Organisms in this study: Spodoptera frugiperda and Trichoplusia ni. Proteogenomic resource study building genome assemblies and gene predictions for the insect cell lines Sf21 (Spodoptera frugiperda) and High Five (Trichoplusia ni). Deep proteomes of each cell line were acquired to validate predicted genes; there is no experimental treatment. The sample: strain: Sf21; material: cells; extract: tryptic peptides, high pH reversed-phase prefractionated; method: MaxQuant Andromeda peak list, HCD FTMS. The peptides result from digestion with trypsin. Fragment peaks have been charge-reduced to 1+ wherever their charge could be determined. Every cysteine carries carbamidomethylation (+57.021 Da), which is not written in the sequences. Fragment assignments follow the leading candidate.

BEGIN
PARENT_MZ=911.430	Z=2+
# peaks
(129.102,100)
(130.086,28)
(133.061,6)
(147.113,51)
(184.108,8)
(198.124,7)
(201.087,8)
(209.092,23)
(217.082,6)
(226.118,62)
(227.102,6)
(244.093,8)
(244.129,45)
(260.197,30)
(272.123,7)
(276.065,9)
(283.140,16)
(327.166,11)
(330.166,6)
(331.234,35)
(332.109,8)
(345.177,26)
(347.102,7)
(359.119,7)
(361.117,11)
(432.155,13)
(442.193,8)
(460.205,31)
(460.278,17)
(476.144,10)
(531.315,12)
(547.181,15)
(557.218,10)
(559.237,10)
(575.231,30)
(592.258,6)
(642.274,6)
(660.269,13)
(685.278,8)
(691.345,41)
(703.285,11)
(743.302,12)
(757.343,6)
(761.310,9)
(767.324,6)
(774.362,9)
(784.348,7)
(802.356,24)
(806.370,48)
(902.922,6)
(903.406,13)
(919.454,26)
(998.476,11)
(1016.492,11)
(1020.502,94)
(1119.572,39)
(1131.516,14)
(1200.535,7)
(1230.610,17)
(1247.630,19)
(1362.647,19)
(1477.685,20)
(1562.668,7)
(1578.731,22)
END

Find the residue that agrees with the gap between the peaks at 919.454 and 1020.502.
Subtraction gives 101.048, which matches the residue mass of threonine (T) (101.048).

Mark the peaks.
y1 at 147.113, y2 at 260.197, y3 at 331.234, y4 at 460.278, y5 at 531.315, y6 at 691.345, y7 at 806.370, y8 at 919.454, y9 at 1020.502, y10 at 1119.572, y11 at 1247.630, y12 at 1362.647, y13 at 1477.685, y14 at 1578.731, b2 at 244.129, b3 at 345.177, b4 at 460.205, b5 at 575.231, b6 at 703.285, b7 at 802.356, b8 at 903.406, b9 at 1016.492, b10 at 1131.516, b14 at 1562.668, y1-18 at 129.102, y1-17 at 130.086, y11-17 at 1230.610, b2-18 at 226.118, b2-17 at 227.102, b3-18 at 327.166, b4-18 at 442.193, b5-18 at 557.218, b6-18 at 685.278, b7-18 at 784.348, b9-18 at 998.476, a7 at 774.362, precursor-17(2+) at 902.922, AE internal at 201.087, TD internal at 217.082, DQ internal at 244.093, AEA internal at 272.123, DC internal at 276.065, TID internal at 330.166, TDD internal at 332.109, DCA internal at 347.102, DDQ internal at 359.119, CAE internal at 361.117, CAEA internal at 432.155, DCAE internal at 476.144

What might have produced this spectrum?
DKTDDQVTIDCAEAIK (99%)

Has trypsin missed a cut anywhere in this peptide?
1, located after K2.

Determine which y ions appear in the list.
y1, y2, y3, y4, y5, y6, y7, y8, y9, y10, y11, y12, y13 and y14.